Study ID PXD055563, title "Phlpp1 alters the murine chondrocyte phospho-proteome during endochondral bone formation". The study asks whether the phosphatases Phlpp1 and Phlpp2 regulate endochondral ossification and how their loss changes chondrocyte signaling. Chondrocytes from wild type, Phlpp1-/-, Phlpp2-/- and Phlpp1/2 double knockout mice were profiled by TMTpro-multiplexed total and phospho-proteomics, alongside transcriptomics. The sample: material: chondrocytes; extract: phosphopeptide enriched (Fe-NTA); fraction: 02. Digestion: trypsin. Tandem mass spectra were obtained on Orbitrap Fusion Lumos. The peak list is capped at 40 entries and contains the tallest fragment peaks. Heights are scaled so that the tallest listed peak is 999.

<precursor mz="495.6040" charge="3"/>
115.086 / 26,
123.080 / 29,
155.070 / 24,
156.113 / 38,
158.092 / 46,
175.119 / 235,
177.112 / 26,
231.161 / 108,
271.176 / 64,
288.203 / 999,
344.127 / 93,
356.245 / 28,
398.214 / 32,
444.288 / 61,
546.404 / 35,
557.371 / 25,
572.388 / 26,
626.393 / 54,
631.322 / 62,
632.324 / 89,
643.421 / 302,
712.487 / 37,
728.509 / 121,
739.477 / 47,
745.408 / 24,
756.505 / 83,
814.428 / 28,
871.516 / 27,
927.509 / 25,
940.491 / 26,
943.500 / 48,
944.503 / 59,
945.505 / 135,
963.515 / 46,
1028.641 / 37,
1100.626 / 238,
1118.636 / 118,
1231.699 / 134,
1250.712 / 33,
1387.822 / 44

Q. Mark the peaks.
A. 175.12 [y1 +R], 288.20 [y2 +I], 631.32 [y5 +PMD], 231.16 [b1++ +(+304.21)-R], 158.09 [y1-NH3], 271.18 [y2-NH3], 557.37 [b2-NH3], 643.42 [b3-H3PO4], 756.51 [b4-H3PO4], 546.40 [a2], 344.13 [internal PMD]

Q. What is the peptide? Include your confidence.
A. (+304.21)-RLS(+79.97)LPMDIR
Reliability: 99%

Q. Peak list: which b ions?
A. b1.

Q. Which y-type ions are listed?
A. y1, y2 and y5.

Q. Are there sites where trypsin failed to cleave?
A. Missed cleavages: 1; C-terminal to R1.